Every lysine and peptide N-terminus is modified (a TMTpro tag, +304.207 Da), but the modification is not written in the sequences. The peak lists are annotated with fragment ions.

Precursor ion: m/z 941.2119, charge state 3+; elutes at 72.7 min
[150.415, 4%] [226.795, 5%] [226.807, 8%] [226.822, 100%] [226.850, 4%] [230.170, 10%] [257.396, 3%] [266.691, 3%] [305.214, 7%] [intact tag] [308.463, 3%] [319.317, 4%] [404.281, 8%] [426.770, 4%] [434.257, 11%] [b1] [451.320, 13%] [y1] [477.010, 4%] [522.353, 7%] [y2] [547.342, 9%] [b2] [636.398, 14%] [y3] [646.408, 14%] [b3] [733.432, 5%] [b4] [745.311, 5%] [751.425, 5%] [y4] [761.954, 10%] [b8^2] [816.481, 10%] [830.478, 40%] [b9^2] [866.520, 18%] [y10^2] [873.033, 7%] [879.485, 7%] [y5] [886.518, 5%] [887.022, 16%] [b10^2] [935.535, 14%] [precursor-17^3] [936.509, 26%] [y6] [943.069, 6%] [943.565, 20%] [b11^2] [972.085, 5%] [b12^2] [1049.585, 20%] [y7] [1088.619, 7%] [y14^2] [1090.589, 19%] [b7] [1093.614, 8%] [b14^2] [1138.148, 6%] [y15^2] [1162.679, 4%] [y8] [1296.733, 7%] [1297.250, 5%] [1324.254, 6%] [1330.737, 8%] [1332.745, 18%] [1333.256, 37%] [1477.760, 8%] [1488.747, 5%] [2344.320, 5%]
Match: EIVSELDKHIIGQDNAK (99%)
Formula: C106[13C]21H212N26[15N]6O38 | Precursor error: -1.0 ppm | Intensity explained: 51% | Bond coverage: 14 of 16

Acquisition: Digest: trypsin. Instrument = Orbitrap Fusion Lumos.